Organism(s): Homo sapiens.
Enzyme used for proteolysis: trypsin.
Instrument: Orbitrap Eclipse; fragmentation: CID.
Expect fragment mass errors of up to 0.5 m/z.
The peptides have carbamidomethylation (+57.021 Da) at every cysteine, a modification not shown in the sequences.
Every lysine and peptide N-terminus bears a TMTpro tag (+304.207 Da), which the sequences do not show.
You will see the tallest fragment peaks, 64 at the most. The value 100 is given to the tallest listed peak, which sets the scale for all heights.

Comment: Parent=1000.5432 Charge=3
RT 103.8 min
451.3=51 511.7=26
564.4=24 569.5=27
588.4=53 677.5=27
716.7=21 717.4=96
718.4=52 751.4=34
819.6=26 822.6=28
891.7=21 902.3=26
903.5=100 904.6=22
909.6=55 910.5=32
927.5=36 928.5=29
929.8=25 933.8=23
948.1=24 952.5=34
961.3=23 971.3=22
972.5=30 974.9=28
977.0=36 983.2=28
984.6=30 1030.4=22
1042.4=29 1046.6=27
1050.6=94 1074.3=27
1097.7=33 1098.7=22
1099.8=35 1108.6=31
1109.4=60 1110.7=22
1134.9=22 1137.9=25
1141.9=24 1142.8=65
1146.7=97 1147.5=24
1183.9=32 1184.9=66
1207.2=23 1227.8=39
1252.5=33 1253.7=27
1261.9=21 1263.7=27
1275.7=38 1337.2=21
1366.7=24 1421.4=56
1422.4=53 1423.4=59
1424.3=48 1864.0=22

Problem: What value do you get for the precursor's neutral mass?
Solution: 2998.608 Da. Working: subtract the proton mass 1.00728 from the m/z, then multiply by 3.

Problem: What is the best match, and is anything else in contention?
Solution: GLLEPLGLECTFIDDISAYHK
Reliability: 0.99

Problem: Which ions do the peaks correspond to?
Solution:
mz,ion
451.3,y1
511.7,y6^2
569.5,y7^2
588.4,y2 or b3
717.4,b4
718.4,b4 13C
751.4,y3
822.6,y4
909.6,y5
910.5,y5 13C
927.5,b6
984.6,b7
1097.7,b8
1098.7,b8 13C
1141.9,y17^2
1252.5,y8
1253.7,y8 13C

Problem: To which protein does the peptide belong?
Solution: Protein-arginine deiminase type-2 (PADI2, Q9Y2J8), residues 620 to 640.

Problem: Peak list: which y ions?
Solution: y1, y3, y4, y5, y6, y7, y8 and y17.

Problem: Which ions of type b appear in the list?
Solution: b4, b6, b7 and b8.

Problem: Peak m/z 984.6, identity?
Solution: The annotation at m/z 984.6 is b7, which stands for the first 7 residues (GLLEPLG), charge 1+.